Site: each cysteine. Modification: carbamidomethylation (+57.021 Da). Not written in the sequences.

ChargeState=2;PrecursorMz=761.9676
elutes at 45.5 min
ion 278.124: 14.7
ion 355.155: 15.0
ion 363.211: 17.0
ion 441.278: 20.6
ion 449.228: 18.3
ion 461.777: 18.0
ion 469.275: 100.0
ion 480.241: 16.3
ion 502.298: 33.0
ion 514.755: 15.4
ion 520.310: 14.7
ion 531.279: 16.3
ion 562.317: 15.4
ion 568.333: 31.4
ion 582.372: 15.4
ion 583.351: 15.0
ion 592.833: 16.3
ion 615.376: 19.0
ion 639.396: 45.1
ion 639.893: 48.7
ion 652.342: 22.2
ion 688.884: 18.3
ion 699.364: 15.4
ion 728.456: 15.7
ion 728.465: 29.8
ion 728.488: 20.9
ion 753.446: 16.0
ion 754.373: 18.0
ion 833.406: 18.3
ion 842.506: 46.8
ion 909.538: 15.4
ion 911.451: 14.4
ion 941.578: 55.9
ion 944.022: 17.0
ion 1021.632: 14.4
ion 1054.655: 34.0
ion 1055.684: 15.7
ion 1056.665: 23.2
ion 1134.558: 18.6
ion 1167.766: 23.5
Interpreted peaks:
| m/z | ion |
|---|---|
| 502.30 | y5 |
| 615.38 | y6 +I |
| 728.47 | y7 +L |
| 842.51 | y8 +N |
| 941.58 | y9 +V |
| 1054.66 | y10 +L |
| 1167.77 | y11 +I |
| 469.28 | b4 |
| 582.37 | b5 +L |
| 1021.63 | b9 |
| 639.89 | y12-NH3^2+ |
| 441.28 | a4 |
| 753.45 | p-NH3^2+ |
Candidate sequences:
* LNQILVNLIGNALK	99%
Calculated mass: 1521.9243 Da; Precursor mass error: -2.4 ppm; Matched intensity: 48%; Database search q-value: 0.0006; Stretches of unproven order: L1-Q3, G10-K14

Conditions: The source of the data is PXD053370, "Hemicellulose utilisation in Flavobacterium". The analysed material came from Flavobacterium sp. F52. The sample: strain: DSM2064 (UW101); material: whole cells; medium: minimal A medium with xyloglucan. enzyme=trypsin. Acquisition was done on Orbitrap Fusion.